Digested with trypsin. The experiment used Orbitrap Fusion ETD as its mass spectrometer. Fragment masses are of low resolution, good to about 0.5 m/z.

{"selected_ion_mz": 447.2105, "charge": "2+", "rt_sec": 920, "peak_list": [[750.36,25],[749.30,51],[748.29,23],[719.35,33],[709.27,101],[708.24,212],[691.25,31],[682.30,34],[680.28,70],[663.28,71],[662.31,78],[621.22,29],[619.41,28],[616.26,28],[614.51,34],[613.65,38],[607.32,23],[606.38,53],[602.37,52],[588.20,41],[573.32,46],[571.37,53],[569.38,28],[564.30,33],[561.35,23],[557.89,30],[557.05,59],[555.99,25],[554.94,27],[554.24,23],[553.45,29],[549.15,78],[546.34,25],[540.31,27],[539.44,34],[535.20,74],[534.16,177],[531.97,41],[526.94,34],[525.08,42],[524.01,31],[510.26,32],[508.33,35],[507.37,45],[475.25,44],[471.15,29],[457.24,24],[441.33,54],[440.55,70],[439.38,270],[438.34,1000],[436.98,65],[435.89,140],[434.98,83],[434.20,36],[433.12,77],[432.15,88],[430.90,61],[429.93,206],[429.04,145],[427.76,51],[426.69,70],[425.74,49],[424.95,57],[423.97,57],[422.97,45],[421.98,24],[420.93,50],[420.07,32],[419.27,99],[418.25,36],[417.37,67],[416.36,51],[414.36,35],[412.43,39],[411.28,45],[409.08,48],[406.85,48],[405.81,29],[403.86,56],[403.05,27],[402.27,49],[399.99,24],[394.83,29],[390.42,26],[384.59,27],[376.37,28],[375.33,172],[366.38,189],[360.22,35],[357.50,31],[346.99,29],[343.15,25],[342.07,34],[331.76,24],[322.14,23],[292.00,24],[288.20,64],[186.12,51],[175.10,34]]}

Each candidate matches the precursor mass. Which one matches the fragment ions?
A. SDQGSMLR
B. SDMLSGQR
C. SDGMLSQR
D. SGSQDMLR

Answer D: SGSQDMLR. Matches (b and y ions) = 8 for A, 6 for B, 5 for C and 13 for D.

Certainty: 0.99
Explained peaks: y1 (175.10); y2 (288.20); y3 (419.27); y4 (534.16); y5 (662.31); y6²⁺ (375.33); b4 (360.22); b5 (475.25); b7 (719.35); y6-H2O²⁺ (366.38); parent-H2O²⁺ (438.34); y4 M+1 (535.20)